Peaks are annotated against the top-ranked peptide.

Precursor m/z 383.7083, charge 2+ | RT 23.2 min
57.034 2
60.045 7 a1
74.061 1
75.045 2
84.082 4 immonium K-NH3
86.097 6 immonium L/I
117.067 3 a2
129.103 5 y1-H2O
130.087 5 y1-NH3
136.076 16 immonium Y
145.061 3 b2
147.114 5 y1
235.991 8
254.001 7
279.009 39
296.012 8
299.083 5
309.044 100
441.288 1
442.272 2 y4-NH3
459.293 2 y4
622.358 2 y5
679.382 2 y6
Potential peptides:
- SGYQALK, firm, 99%
Precursor error: -0.1 ppm | Matched intensity: 27% | Measured neutral mass: 765.402 Da | Residues the ladder does not order: Q4-L6

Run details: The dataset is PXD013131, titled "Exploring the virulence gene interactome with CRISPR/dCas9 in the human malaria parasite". The sample was obtained from Plasmodium falciparum 3D7. Conditions of this sample: strain: 3D7. Protease: trypsin. Mass spectrometer: Q Exactive HF-X. Fragmentation method: HCD.